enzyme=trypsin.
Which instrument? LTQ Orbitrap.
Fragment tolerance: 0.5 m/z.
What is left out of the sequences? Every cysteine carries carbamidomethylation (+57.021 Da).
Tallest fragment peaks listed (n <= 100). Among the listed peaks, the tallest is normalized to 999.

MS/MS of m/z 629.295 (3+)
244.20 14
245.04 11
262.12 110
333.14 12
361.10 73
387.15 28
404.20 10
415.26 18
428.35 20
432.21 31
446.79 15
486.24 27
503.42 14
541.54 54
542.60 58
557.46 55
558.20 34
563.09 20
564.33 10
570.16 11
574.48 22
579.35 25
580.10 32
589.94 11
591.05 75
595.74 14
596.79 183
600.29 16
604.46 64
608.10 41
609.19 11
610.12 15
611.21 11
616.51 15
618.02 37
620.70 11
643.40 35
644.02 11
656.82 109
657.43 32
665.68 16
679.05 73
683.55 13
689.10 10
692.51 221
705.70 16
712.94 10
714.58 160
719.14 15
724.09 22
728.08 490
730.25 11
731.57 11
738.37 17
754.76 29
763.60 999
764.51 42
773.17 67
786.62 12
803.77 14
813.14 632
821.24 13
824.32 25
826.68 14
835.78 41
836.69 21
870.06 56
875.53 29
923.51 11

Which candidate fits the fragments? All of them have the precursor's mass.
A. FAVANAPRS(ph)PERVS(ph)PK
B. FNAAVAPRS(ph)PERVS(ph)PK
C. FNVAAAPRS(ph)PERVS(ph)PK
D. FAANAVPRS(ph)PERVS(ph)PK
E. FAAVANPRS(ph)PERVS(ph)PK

FNVAAAPRS(ph)PERVS(ph)PK, option C.

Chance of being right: 99%
Fragment assignments: 656.82 = y10^2, 692.51 = y11^2, 728.08 = y12^2, 763.60 = y13^2, 813.14 = y14^2, 870.06 = y15^2, 262.12 = b2, 361.10 = b3, 432.21 = b4, 679.05 = y12-H3PO4^2, 714.58 = y13-H3PO4^2, 486.24 = b5-NH3, 773.17 = b14-H3PO4^2, 596.79 = precursor-H3PO4^3